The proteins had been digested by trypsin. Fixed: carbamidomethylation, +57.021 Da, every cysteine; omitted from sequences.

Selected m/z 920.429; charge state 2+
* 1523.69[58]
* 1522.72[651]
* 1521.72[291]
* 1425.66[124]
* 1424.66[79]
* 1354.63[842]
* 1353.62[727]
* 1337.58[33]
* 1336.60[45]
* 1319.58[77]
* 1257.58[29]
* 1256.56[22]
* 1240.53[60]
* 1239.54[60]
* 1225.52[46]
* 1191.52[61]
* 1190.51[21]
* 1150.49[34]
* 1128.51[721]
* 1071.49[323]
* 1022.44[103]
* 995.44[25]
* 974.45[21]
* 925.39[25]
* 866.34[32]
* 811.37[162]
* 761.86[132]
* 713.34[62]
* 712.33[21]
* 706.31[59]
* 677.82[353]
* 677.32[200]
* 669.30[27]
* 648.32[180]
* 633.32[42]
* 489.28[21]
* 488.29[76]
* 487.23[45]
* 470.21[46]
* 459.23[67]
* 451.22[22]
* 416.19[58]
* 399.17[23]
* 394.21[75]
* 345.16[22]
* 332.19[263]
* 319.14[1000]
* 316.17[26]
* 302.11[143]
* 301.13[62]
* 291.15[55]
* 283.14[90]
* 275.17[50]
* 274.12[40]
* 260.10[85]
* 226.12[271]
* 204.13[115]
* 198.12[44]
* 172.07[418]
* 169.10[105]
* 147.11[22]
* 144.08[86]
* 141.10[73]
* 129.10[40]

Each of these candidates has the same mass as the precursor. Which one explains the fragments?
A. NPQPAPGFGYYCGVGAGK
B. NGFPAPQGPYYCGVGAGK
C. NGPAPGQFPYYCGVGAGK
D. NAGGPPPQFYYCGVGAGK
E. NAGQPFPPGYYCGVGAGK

The answer is B. b and y ions matched in the spectrum: 8 for A, 17 for B, 10 for C, 8 for D and 10 for E.

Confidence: firm
Fragment ions: 147.11 (y1) | 204.13 (y2) | 275.17 (y3) | 332.19 (y4) | 648.32 (y7) | 811.37 (y8) | 974.45 (y9) | 1071.49 (y10) | 1128.51 (y11) | 1353.62 (y13) | 677.32 (y13^2) | 1424.66 (y14) | 1521.72 (y15) | 172.07 (b2) | 319.14 (b3) | 416.19 (b4) | 487.23 (b5) | 129.10 (y1-18) | 1239.54 (y12-17) | 1336.60 (y13-17) | 301.13 (b3-18) | 302.11 (b3-17) | 399.17 (b4-17) | 470.21 (b5-17) | 144.08 (a2) | 291.15 (a3) | 459.23 (a5) | 141.10 (internal-PA-28) | 169.10 (internal-PA) | 198.12 (internal-PQ-28) | 226.12 (internal-PQ) | 283.14 (internal-PQG) | 316.17 (internal-FPA) | 394.21 (internal-PAPQ) | 1240.53 (y12-17 13C) | 1354.63 (y13 13C) | 1425.66 (y14 13C)